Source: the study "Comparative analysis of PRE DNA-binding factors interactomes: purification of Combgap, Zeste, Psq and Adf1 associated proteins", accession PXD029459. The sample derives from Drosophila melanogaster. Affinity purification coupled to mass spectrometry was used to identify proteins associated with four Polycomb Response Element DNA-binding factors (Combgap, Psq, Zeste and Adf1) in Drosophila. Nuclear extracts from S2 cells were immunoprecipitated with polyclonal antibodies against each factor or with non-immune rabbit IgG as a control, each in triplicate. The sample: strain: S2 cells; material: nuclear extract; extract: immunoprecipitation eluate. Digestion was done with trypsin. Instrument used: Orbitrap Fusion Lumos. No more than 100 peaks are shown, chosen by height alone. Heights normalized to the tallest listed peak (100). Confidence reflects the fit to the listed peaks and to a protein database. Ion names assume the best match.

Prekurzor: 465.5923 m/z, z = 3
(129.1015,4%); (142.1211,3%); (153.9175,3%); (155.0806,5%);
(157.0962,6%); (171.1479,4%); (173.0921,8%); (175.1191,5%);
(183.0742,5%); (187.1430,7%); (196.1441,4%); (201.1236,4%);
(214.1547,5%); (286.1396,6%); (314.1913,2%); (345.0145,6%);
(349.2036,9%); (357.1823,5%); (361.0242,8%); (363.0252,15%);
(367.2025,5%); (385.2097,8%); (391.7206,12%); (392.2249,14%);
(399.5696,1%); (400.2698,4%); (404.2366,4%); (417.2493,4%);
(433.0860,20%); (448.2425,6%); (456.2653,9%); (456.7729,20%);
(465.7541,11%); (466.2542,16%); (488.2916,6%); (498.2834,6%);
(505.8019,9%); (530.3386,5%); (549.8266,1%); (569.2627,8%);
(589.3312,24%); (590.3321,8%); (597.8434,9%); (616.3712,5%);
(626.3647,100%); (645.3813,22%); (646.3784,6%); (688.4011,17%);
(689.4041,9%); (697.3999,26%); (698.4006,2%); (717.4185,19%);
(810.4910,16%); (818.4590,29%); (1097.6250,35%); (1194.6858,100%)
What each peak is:
- 175.1191: y1 +R
- 400.2698: y3 +KP
- 626.3647: y5 +PE
- 697.3999: y6 +A
- 349.2036: y6++
- 810.4910: y7 +L
- 505.8019: y9++ +SL
- 1097.6250: y10 +S
- 1194.6858: y11 +P
- 597.8434: y11++
- 589.3312: y11-NH3++
- 183.0742: b2-H2O
- 173.0921: a2
- 201.1236: int(SL)
- 385.2097: int(PSSL)
- 698.4006: y6 13C
Match: EAPSSLLAPEKPR (confidence 99%)
PTMs: none; Molecular formula: C61H103N17O20; Monoisotopic mass: 1393.7565 Da; Bond coverage: 8 of 12; Protein: Splicing factor 3A subunit 2 (Sf3a2, Q9VU15); Position in protein: 92-104; Organism: Drosophila melanogaster; Precursor neutral mass: 1393.755 Da; Residues the ladder does not order: E1-A2, S5-L6, P9-E10, K11-P12